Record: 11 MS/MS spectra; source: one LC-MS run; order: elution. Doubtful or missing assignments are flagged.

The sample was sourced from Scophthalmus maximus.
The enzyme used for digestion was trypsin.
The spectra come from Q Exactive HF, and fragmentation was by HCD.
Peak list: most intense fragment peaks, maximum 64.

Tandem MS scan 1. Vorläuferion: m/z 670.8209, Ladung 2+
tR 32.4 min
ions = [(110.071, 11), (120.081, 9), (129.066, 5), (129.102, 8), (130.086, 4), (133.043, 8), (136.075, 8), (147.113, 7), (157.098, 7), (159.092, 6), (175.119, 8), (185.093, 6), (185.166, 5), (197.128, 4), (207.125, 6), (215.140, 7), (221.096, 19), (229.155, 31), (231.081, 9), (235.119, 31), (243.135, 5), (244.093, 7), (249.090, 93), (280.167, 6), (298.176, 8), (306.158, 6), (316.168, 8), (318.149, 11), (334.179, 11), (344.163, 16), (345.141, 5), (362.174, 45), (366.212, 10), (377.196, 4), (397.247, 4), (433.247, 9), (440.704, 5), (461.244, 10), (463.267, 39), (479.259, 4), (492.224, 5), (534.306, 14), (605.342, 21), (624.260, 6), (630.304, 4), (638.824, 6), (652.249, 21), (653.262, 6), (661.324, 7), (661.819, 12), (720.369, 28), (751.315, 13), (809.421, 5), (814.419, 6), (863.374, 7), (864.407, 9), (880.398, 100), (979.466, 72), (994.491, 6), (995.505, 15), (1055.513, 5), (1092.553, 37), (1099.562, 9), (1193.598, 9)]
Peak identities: y2 +PL (229.155) | y3 +H (366.212) | y4 +P (463.267) | y5 +A (534.306) | y6 +A (605.342) | y7 +D (720.369) | y8 +C[Carbamidomethyl] (880.398) | y8++ (440.704) | y9 +V (979.466) | y10 +L (1092.553) | y11 +T (1193.598) | b2 +M[Oxidation]T (249.090) | b3 +L (362.174) | b4 +V (461.244) | b2-CH4SO (185.093) | b2-H2O (231.081) | b3-CH4SO (298.176) | b3-H2O (344.163) | b4-CH4SO (397.247) | a2 (221.096) | a3 (334.179) | a4 (433.247) | precursor-CH4SO++ (638.824) | precursor-H2O++ (661.819) | TL-H2O internal (197.128) | PH-CO internal (207.125) | TL internal (215.140) | PH internal (235.119) | APH internal (306.158) | AAPH internal (377.196) | immonium H (110.071) | immonium C(cam) (133.043)
Top hit: M[Oxidation]TLVC[Carbamidomethyl]DAAPHPL
Match confidence: 0.99
Mods: oxidation on M1 and carbamidomethylation on C5
Monoisotopic mass: 1339.6264 Da
Precursor error: +0.6 ppm
Backbone bonds with an ion: 10 of 11
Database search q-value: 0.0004

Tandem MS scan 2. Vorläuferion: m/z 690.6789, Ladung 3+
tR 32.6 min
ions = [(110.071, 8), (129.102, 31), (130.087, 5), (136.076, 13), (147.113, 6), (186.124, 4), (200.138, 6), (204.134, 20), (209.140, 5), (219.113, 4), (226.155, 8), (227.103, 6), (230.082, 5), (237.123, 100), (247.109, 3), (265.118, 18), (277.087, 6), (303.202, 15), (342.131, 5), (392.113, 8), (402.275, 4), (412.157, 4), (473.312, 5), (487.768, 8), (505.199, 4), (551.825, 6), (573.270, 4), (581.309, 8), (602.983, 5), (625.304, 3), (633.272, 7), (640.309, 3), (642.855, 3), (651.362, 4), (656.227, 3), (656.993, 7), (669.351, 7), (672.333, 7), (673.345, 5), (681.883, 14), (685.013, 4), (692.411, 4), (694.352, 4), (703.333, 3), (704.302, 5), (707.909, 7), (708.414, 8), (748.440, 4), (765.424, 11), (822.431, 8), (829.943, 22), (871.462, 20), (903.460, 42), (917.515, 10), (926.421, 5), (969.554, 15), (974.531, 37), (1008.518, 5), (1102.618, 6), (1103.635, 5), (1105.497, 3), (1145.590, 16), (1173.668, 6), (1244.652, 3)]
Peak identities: none made
Top hit: unknown

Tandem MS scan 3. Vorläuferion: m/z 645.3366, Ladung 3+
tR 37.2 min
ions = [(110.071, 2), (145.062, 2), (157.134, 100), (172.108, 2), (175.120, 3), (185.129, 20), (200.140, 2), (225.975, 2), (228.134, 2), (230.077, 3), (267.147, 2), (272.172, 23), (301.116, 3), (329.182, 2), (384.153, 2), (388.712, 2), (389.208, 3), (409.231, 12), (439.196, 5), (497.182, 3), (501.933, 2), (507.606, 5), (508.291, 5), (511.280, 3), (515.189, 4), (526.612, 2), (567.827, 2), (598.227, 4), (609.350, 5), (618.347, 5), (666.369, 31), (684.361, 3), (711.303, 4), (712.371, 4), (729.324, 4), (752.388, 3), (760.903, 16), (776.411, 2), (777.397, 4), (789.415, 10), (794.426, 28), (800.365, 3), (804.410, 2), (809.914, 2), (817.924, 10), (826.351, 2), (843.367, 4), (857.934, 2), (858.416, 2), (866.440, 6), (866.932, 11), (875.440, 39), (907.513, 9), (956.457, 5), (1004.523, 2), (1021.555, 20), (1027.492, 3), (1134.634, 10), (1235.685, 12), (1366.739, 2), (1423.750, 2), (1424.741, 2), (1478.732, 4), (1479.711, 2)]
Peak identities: y1 +R (175.120) | y2 +P (272.172) | y3 +H (409.231) | y5 +TV (609.350) | y6 +G (666.369) | y7 +Q (794.426) | y8 +I (907.513) | y9 +N (1021.555) | y9++ (511.280) | y10 +I (1134.634) | y10++ (567.827) | y11 +T (1235.685) | y11++ (618.347) | y12 +M (1366.739) | y13 +G (1423.750) | y13++ (712.371) | y14++ +P (760.903) | y15++ +G (789.415) | y16++ +G (817.924) | y17++ +N[Deamidated] (875.440) | b2 +AI (185.129) | b9 (800.365) | b11 +IN (1027.492) | y7-H2O (776.411) | y7-NH3 (777.397) | y7-H2O++ (388.712) | y7-NH3++ (389.208) | y9-NH3 (1004.523) | y14-NH3++ (752.388) | y17-H2O++ (866.440) | y17-NH3++ (866.932) | a2 (157.134) | IN-CO internal (200.140) | IN internal (228.134) | N[Deamidated]GG internal (230.077) | TIN internal (329.182) | immonium H (110.071)
Top hit: AIN[Deamidated]GGPGMTINIQGTVHPR
Match confidence: 0.99
Mods: deamidation on N3
Monoisotopic mass: 1932.9840 Da
Precursor error: +2.1 ppm
Backbone bonds with an ion: 16 of 18
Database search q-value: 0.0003

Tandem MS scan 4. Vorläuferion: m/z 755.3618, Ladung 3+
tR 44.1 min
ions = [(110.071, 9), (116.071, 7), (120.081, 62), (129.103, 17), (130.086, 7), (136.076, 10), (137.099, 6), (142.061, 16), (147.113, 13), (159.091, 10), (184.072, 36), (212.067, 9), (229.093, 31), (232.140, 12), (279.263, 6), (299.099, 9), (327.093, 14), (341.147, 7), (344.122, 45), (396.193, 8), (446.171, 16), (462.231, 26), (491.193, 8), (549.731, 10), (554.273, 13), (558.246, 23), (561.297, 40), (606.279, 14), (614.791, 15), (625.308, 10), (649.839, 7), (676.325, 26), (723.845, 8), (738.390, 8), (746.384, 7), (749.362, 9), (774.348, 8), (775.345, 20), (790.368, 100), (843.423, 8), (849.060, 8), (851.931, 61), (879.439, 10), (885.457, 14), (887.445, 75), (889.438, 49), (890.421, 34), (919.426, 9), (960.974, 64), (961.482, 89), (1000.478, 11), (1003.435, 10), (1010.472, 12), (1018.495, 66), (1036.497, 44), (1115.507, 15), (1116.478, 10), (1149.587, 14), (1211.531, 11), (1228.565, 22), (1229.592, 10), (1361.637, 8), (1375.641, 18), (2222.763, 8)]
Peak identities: y2 +GR (232.140) | y4 +TE (462.231) | y5 +V (561.297) | y6 +D (676.325) | y7 +N (790.368) | y8 +V (889.438) | y9 +F (1036.497) | y10 +L (1149.587) | y15++ (851.931) | y16++ +A (887.445) | y17++ +F (960.974) | y18++ +D (1018.495) | b2 +[Carbamidomethyl]-GN (229.093) | b3 +D (344.122) | b4 +F (491.193) | b7 +AGR (775.345) | b10++ +PQD (558.246) | b11 +L (1228.565) | b11++ (614.791) | b12 +F (1375.641) | y15-NH3++ (843.423) | b2-NH3 (212.067) | b3-NH3 (327.093) | b10-NH3++ (549.731) | b11-NH3 (1211.531) | b11-NH3++ (606.279) | precursor-H2O+++ (749.362) | PQD internal (341.147) | immonium F (120.081) | y17++ 13C (961.482)
Top hit: [Carbamidomethyl]-GNDFAGRPQDLFVNDVTEGR
Match confidence: 0.45
Lower-ranked matches: other [0.55]

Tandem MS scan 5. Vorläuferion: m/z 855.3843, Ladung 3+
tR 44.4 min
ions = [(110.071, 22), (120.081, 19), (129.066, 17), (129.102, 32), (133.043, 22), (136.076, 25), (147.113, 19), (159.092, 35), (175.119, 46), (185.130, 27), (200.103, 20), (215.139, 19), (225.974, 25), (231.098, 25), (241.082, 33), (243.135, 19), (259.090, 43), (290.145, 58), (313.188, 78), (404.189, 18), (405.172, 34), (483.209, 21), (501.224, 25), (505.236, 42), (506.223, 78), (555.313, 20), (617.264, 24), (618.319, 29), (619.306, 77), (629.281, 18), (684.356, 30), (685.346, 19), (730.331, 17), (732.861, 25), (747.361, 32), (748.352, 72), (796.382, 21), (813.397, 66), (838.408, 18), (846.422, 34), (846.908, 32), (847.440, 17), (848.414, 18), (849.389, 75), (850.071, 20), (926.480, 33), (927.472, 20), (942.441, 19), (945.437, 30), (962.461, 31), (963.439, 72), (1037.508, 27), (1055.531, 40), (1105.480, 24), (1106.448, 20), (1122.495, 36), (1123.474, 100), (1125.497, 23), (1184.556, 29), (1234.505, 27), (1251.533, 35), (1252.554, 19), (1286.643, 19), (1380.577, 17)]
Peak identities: y1 +R (175.119) | y2 +D (290.145) | y3 +N[Deamidated] (405.172) | y4 +T (506.223) | y5 +L (619.306) | y6 +E (748.352) | y7 +T (849.389) | y8 +N (963.439) | y9 +C[Carbamidomethyl] (1123.474) | y10 +Q (1251.533) | y11 +E (1380.577) | b2 +IA (185.130) | b3 +Q (313.188) | b5 +LE (555.313) | b6 +E (684.356) | b7 +E (813.397) | b8 +L (926.480) | b9 +E (1055.531) | b10 +E (1184.556) | y6-H2O (730.331) | y8-H2O (945.437) | y9-NH3 (1106.448) | y10-NH3 (1234.505) | y10-H2O++ (617.264) | b7-NH3 (796.382) | b9-H2O (1037.508) | AQ internal (200.103) | LT internal (215.139) | TE internal (231.098) | EE-H2O internal (241.082) | LE internal (243.135) | EE internal (259.090) | immonium C(cam) (133.043)
Top hit: IAQLEEELEEEQC[Carbamidomethyl]NTELTN[Deamidated]DR
Match confidence: 0.95
Mods: carbamidomethylation on C13 and deamidation on N19
Monoisotopic mass: 2563.1232 Da
Precursor error: +3.1 ppm
Backbone bonds with an ion: 18 of 20
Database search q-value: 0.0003

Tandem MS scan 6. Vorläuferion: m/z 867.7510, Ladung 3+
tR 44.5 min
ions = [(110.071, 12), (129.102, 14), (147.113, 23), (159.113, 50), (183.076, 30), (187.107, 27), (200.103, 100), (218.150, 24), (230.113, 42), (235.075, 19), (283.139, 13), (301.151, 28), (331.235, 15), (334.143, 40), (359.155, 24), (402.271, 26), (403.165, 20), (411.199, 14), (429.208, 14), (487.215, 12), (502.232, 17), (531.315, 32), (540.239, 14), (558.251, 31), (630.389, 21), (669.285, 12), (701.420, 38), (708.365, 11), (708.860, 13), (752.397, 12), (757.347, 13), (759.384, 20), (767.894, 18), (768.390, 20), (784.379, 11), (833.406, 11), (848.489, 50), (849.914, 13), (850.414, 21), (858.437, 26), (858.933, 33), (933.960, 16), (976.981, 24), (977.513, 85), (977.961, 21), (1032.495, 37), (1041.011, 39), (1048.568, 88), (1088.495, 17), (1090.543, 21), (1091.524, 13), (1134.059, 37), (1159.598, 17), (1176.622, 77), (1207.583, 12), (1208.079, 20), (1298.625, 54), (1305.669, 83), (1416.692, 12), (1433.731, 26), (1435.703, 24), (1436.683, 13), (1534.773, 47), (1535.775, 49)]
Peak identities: y1 +K (147.113) | y9 (1088.495) | y11 +PI (1298.625) | y12 +H (1435.703) | y14++ +VM (833.406) | y17++ +SSL (976.981) | y18++ +Q (1041.011) | y19++ +V (1090.543) | y20++ +S (1134.059) | y21++ +M[Oxidation] (1207.583) | b2 +SV (187.107) | b3 +M[Oxidation] (334.143) | y1-H2O (129.102) | y18-NH3++ (1032.495) | b4-H2O (403.165) | b5-H2O (502.232) | a2 (159.113) | immonium H (110.071) | y21++ 13C (1208.079)
Top hit: SVM[Oxidation]SVQSSLVMHPIYAYGTEEQK as its M+1 isotope
Match confidence: 0.90
Mods: oxidation on M3
Monoisotopic mass: 2599.2298 Da
Backbone bonds with an ion: 10 of 22
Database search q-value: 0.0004

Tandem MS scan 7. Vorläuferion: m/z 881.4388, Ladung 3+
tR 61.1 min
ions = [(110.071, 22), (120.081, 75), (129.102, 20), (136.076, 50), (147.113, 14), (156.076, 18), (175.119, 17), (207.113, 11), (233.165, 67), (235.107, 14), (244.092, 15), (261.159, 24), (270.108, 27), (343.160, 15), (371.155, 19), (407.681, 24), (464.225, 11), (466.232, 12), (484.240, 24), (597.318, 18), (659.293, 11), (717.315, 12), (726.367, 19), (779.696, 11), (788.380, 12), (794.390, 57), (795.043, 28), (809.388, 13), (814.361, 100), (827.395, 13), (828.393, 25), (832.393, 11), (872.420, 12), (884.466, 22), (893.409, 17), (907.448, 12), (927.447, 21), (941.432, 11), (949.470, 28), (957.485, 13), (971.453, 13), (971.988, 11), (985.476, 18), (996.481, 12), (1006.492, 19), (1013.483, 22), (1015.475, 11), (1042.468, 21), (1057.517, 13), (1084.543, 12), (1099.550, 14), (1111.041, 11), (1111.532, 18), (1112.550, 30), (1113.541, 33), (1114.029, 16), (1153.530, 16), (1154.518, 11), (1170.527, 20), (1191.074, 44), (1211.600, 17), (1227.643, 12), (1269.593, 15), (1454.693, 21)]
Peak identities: y1 +H (156.076) | y6 (717.315) | y7 +P (814.361) | y7++ (407.681) | y8 +L (927.447) | y8++ (464.225) | y9 +D (1042.468) | y10 +Q (1170.527) | y11 +V (1269.593) | y15++ (828.393) | y17++ +LE (949.470) | y20++ +DTI (1114.029) | y22++ +PG (1191.074) | b2 +LF (261.159) | a2 (233.165) | PGD internal (270.108) | VQD internal (343.160) | PGDT internal (371.155) | PGDTI internal (484.240) | PETHGH internal (659.293) | immonium H (110.071) | immonium F (120.081)
Top hit: LFPGDTILETGEVVQDLPETHGHH as its M+1 isotope
Match confidence: 0.90
Mods: none
Monoisotopic mass: 2640.2820 Da
Backbone bonds with an ion: 11 of 23
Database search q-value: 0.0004

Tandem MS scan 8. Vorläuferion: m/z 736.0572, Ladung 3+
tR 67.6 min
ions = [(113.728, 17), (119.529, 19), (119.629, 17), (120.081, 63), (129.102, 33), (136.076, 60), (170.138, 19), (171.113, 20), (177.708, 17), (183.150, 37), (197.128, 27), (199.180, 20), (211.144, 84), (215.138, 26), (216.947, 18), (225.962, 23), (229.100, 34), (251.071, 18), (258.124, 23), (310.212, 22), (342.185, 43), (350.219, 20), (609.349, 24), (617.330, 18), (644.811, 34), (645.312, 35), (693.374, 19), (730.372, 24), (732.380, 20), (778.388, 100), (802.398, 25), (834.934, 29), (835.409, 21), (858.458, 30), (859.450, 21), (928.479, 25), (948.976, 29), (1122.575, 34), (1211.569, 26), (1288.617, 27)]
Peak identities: y7 (858.458) | y11 (1288.617) | y11++ (644.811) | y14++ +PGL (778.388) | y15++ +L (834.934) | y17++ +PM (948.976) | b2 +IP (211.144) | b3 +V (310.212) | a2 (183.150) | precursor-NH3+++ (730.372) | PML internal (342.185) | immonium Y (136.076) | y11++ 13C (645.312)
Top hit: IPVPMLPGLPM[Oxidation]AN[Deamidated]HGNYIVR
Match confidence: 0.70
Lower-ranked matches: IPVPMLPGLPM[Oxidation]ANHGN[Deamidated]YIVR [0.15]; other [0.15]
The site of the modification is ambiguous.

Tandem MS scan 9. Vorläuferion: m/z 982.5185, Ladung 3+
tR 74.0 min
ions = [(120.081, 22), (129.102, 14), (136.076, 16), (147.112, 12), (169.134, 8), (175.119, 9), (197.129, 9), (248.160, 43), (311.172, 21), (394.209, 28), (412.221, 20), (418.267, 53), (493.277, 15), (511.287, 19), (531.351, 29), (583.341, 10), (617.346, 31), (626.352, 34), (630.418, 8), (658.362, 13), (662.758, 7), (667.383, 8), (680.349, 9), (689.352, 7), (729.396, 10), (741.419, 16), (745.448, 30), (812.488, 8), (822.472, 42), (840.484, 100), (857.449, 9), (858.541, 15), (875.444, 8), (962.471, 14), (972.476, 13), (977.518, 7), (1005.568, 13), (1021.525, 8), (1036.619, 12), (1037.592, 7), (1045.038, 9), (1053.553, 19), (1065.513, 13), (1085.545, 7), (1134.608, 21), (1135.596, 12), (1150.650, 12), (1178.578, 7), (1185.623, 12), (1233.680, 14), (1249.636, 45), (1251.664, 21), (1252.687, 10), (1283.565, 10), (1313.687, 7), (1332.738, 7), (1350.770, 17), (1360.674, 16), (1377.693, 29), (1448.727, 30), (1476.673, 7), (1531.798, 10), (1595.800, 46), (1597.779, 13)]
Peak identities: y1 +K (147.112) | y2 +T (248.160) | y4 +GI (418.267) | y5 +I (531.351) | y6 +V (630.418) | y7 +D (745.448) | y9 +M[Oxidation]I (1005.568) | y10 +E (1134.608) | y11 +D (1249.636) | y12 +Q (1377.693) | y12++ (689.352) | y13 +A (1448.727) | y14 +F (1595.800) | y19++ (1053.553) | b6 (741.419) | b7 +V (840.484) | b10 +PVN (1150.650) | b11++ +T (626.352) | b12 +V (1350.770) | y1-H2O (129.102) | y12-NH3 (1360.674) | y12-H2O++ (680.349) | y14-CH4SO (1531.798) | y19-NH3++ (1045.038) | b7-H2O (822.472) | b11-H2O (1233.680) | b11-H2O++ (617.346) | a7 (812.488) | VP-CO internal (169.134) | VP internal (197.129) | PVN internal (311.172) | PVNT internal (412.221) | PVNTV internal (511.287) | PVNTVF internal (658.362) | immonium F (120.081)
Top hit: EKLEQLVPVNTVFAQDEM[Oxidation]IDVIGITK
Match confidence: 0.75
Lower-ranked matches: other [0.25]

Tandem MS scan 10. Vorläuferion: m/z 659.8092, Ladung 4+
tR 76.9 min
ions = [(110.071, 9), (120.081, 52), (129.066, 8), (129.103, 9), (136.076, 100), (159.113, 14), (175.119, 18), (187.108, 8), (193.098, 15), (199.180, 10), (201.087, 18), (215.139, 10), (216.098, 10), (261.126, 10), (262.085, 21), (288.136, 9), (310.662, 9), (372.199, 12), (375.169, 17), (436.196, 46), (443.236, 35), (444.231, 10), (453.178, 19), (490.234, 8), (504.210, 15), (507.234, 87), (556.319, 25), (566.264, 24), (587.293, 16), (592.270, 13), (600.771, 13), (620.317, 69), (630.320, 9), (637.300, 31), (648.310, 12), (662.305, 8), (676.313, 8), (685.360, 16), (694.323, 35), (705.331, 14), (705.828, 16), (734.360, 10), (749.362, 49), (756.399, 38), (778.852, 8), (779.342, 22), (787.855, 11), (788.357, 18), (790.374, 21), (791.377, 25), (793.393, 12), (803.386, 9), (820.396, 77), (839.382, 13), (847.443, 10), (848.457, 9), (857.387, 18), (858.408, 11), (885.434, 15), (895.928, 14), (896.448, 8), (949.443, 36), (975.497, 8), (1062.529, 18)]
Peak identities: y1 +R (175.119) | y3 +NM[Oxidation] (436.196) | y4 +A (507.234) | y5 +L (620.317) | y5++ (310.662) | y6 +E (749.362) | y7 +A (820.396) | y8 +E (949.443) | y9 +L (1062.529) | y3-CH4SO (372.199) | y4-CH4SO (443.236) | y5-CH4SO (556.319) | y6-CH4SO (685.360) | y7-CH4SO (756.399) | b3-H2O (288.136) | AG internal (129.066) | EA internal (201.087) | TI internal (215.139) | NT internal (216.098) | NM[Oxidation] internal (262.085) | immonium F (120.081) | immonium Y (136.076)
Top hit: FSAMLAGYQNTINM[Dioxidation]LEAELANM[Oxidation]R
Match confidence: 0.40
Lower-ranked matches: other [0.60]

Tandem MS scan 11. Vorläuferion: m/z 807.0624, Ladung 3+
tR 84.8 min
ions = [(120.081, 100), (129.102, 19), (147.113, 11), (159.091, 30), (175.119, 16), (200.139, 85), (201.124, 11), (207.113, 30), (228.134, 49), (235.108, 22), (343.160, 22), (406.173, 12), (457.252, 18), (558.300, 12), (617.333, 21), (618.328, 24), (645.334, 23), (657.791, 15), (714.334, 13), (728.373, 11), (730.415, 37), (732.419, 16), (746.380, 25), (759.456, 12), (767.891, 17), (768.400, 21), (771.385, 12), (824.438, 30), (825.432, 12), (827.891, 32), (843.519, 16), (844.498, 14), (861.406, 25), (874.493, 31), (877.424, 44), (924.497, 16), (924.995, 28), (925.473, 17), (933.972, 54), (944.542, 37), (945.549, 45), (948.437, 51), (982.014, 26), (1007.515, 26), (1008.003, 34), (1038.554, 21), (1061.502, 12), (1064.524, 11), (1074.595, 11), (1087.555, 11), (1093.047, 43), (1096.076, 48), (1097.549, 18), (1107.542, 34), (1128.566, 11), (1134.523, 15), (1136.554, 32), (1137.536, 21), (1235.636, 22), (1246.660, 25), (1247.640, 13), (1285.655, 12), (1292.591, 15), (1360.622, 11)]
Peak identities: none made
Top hit: not identified